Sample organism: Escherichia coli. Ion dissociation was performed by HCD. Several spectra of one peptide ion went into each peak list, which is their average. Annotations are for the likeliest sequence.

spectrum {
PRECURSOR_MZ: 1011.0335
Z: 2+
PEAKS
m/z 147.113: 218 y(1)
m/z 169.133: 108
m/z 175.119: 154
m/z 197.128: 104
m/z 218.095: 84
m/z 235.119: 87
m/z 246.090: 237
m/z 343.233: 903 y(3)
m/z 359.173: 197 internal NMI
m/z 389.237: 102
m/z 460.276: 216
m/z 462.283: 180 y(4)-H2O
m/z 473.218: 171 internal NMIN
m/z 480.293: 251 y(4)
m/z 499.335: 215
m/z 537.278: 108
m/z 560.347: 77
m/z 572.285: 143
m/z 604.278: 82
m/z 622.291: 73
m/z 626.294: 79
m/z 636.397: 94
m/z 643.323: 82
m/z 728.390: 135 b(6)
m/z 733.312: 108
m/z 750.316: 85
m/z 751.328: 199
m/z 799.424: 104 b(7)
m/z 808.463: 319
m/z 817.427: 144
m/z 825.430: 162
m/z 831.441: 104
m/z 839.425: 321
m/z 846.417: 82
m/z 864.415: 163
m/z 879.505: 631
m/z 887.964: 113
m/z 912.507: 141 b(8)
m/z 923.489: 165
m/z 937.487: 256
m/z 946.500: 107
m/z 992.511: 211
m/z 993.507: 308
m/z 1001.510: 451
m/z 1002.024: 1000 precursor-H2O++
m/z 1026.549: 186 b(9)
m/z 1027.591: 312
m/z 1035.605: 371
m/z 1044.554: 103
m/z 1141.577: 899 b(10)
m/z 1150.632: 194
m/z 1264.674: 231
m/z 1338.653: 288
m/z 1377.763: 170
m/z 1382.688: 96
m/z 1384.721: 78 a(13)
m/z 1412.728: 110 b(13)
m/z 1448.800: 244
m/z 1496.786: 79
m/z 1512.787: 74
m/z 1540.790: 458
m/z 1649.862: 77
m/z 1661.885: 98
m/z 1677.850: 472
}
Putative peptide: RNMINVALNN[Deamidated]GTLQ[Deamidated]HPVK, probability 0.50 or RNMINVALN[Deamidated]N[Deamidated]GTLQHPVK, probability 0.45
Protein's organism: Escherichia coli